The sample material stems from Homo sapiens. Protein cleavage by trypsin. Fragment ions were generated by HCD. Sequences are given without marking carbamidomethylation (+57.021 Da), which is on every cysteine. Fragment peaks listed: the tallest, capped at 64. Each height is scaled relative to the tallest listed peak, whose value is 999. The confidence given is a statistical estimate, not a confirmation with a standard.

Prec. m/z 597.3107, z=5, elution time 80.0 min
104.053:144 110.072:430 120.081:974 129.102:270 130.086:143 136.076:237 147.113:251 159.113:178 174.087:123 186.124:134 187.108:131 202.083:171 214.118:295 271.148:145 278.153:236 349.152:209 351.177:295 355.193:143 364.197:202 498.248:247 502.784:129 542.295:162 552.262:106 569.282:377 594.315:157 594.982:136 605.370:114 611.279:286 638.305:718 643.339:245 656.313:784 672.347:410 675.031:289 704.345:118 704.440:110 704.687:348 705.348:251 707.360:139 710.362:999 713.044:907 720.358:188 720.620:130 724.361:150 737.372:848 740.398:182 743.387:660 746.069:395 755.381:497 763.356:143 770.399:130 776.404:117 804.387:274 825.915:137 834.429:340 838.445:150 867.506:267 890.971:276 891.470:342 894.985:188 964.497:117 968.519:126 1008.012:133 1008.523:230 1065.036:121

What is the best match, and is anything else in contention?
NVHFASVVNSFIEKENYHYVTILMK 99%

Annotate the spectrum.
{"147.113": "y1", "278.153": "y2", "605.370": "y5", "704.440": "y6", "867.506": "y7", "502.784": "y8++", "834.429": "y13++", "890.971": "y14++", "594.315": "y14+++", "964.497": "y15++", "643.339": "y15+++", "1008.012": "y16++", "672.347": "y16+++", "1065.036": "y17++", "710.362": "y17+++", "743.387": "y18+++", "776.404": "y19+++", "214.118": "b2", "351.177": "b3", "498.248": "b4", "569.282": "b5", "656.313": "b6", "755.381": "b7", "129.102": "y1-H2O", "130.086": "y1-NH3", "825.915": "y13-NH3++", "552.262": "b5-NH3", "638.305": "b6-H2O", "737.372": "b7-H2O", "186.124": "a2", "159.113": "internal SV-CO", "174.087": "internal NS-CO", "187.108": "internal SV", "202.083": "internal NS", "349.152": "internal NSF", "104.053": "immonium M", "110.072": "immonium H", "120.081": "immonium F", "136.076": "immonium Y", "891.470": "y14++ isotope", "1008.523": "y16++ isotope"}

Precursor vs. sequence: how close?
A theoretical m/z of 597.3095 puts the error at +2.1 ppm.

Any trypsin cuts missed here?
1 missed: after K14.